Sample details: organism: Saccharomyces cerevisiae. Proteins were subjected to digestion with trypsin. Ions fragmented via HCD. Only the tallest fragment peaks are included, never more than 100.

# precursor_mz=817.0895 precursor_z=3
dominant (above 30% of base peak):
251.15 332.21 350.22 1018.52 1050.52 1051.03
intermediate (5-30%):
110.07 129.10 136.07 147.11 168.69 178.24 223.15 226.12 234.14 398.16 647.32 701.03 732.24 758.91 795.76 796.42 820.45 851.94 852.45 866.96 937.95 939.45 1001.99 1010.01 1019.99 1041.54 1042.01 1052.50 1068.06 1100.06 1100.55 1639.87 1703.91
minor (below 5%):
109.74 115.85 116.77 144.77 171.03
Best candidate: HLVPQGN(deam)GYSLYIRPTM(ox)IGTSK
Confidence: 0.40
Alternatives: -
Measured neutral mass: 2448.247 Da
Fragment annotation: imm. H = 110.07 | y1-H2O = 129.10 | imm. Y = 136.07 | y1 = 147.11 | a2 = 223.15 | internal PQ = 226.12 | y2 = 234.14 | b2 = 251.15 | b3-H2O = 332.21 | b3 = 350.22 | internal PQGN(deam) = 398.16 | y15^2 = 851.94 | y17^2 = 937.95 | y18^2 = 1001.99 | y19-CH4SO^2 = 1018.52 | y19-NH3^2 = 1042.01 | y19^2 = 1050.52 | y19^2 isotope = 1051.03 | y20-CH4SO^2 = 1068.06 | y20^2 = 1100.06